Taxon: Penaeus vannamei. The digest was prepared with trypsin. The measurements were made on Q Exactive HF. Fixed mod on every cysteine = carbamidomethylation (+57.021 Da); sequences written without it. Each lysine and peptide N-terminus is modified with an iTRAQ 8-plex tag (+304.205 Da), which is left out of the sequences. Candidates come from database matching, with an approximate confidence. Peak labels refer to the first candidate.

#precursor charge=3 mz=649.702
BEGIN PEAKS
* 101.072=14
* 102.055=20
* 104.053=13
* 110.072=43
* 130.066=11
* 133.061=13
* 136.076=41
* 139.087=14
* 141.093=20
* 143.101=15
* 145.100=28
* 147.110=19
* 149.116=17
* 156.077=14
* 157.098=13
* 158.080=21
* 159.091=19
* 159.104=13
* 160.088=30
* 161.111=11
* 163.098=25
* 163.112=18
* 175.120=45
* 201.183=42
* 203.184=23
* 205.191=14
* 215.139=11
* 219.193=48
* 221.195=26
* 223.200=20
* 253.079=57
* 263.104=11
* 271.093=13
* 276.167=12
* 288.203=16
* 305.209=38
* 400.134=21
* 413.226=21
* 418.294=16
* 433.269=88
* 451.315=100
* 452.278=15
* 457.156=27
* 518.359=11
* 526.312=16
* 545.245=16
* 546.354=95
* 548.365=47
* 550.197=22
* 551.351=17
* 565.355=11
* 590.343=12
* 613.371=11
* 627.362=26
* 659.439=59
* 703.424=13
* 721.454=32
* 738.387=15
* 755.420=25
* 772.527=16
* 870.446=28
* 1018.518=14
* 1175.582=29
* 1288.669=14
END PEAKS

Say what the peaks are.
* 175.12 = y1 +R
* 276.17 = y2 +T
* 413.23 = y3 +H
* 526.31 = y4 +I
* 627.36 = y5 +T
* 755.42 = y6 +Q
* 870.45 = y7 +D
* 1175.58 = y10 +GTF
* 1288.67 = y11 +L
* 433.27 = b1 +Q
* 546.35 = b2 +I
* 659.44 = b3 +I
* 772.53 = b4 +L
* 738.39 = y6-17
* 518.36 = a2
* 101.07 = imm Q
* 110.07 = imm H

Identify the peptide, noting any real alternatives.
1. QIILGTFDQTIHTR (99%)

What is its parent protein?
Peptidase M3A/M3B catalytic domain-containing protein (C7M84_019277, A0A3R7PE80), residues 542 to 555.